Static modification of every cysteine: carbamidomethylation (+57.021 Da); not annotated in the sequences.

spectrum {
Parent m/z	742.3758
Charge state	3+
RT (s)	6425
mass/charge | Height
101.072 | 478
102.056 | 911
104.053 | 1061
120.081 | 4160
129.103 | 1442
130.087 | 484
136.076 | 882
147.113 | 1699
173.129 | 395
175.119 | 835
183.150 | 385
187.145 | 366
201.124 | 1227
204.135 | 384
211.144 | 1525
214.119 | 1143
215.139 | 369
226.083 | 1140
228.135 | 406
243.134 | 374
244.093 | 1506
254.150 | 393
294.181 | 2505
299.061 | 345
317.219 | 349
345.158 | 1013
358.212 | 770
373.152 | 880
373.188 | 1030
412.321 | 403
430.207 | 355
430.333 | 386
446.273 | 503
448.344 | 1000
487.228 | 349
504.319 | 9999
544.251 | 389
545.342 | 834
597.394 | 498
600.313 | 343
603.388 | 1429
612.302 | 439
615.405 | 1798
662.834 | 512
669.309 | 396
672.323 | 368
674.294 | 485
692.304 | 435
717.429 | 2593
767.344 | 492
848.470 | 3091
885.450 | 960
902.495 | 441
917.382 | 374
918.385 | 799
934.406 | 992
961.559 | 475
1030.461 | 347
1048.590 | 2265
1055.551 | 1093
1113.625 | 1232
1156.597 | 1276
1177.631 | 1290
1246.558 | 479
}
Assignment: ENFGPFQNLESLMNVPLFK via the M+1 peak
Reliability: 90%
Modifications: none
Calculated mass: 2223.1034 Da
Source protein: Transcription elongation factor, mitochondrial (TEFM, Q96QE5)
Position in protein: 104-122
Observed mass: 2224.106 Da (M+1 peak)
Residues the ladder does not order: E1-N2, F3-F6, Q7-N8
Interpreted peaks: 504.319 y4 | 120.081 imm F | 848.470 y7 | 717.429 y6 | 294.181 y2 | 1048.590 y9 | 147.113 y1 | 211.144 PL internal | 244.093 b2 | 129.103 y1-H2O | 603.388 y5 | 1177.631 y10 | 201.124 SL internal | 214.119 NV internal | 226.083 b2-H2O | 104.053 imm M | 373.188 PFQ internal | 345.158 MNV internal | 934.406 b8 | 102.056 a1 | 373.152 b3-H2O | 918.385 b8-NH3 13C | 358.212 PLF internal | 674.294 b6-H2O | 130.087 y1-NH3 | 101.072 imm Q | 961.559 y8 | 692.304 b6 | 228.135 NL internal | 173.129 SL-CO internal | 183.150 PL-CO internal | 204.135 y3(2+) | 243.134 LE internal | 917.382 b8-NH3 | 215.139 LE-CO internal | 430.207 GPFQ internal | 487.228 PFQN internal | 1030.461 b9-NH3 | 600.313 PFQNL internal

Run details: Sample source (organism): Homo sapiens. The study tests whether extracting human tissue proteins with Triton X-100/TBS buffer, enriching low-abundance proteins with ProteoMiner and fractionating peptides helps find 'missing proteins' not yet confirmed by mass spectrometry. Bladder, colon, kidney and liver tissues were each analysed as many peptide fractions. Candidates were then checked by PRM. Recorded for this sample: material: kidney tissue; method: LC-MS/MS, Q Exactive HF. The protein sample was treated with trypsin for digestion. Fragmented using HCD.